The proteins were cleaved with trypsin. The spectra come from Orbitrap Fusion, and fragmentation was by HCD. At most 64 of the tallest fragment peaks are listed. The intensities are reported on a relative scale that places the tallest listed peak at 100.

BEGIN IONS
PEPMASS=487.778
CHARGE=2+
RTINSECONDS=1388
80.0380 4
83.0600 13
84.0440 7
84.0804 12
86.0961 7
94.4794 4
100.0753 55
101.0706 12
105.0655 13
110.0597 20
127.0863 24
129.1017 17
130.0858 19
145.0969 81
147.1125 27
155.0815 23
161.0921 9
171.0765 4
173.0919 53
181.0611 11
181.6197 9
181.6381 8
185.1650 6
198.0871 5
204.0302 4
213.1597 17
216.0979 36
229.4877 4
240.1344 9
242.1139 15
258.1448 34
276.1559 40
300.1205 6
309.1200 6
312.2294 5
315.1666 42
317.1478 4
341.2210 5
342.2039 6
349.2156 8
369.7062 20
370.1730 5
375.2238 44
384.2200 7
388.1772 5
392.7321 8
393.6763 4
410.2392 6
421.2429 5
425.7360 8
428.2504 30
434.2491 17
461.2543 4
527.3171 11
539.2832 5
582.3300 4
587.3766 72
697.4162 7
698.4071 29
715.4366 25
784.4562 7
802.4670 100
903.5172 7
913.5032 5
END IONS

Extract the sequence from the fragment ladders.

Given a precursor m/z of 487.778 and a charge of 2+, the neutral mass equals 973.541 Da.

y series | from C-terminus | start H2O + H+ (19.018):
y1 147.1125: +128.0947 = K
y2 276.1559: +129.0434 = E
y3 375.2238: +99.0679 = V
y5 587.3766: +212.1528 = possibly L/I + V (order not shown)
y6 715.4366: +128.0600 = Q
y7 802.4670: +87.0304 = S
y8 903.5172: +101.0502 = T
End of the y ladder to MH+: 71.03 = A

From these steps alone: ATSQ[gap 212.1528]VEK.

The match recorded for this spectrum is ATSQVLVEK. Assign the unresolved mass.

212.1528 = VL (calculated 212.152)
Peptide mass: 973.544 Da (calculated).

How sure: near certain
Interpreted peaks: {"147.1125": "y1", "276.1559": "y2", "375.2238": "y3", "587.3766": "y5", "715.4366": "y6", "802.4670": "y7", "903.5172": "y8", "173.0919": "b2", "129.1017": "y1-H2O", "130.0858": "y1-NH3", "258.1448": "y2-H2O", "698.4071": "y6-NH3", "349.2156": "y6-H2O^2", "784.4562": "y7-H2O", "392.7321": "y7-H2O^2", "155.0815": "b2-H2O", "242.1139": "b3-H2O", "370.1730": "b4-H2O", "582.3300": "b6-H2O", "145.0969": "a2", "185.1650": "int VL-CO", "198.0871": "int SQ-H2O", "213.1597": "int VL", "216.0979": "int SQ", "312.2294": "int VLV", "315.1666": "int SQV", "317.1478": "int TSQ", "341.2210": "int QVL", "342.2039": "int LVE", "428.2504": "int SQVL", "84.0440": "imm. E-H2O", "84.0804": "imm. K-NH3", "86.0961": "imm. L/I", "101.0706": "imm. Q"}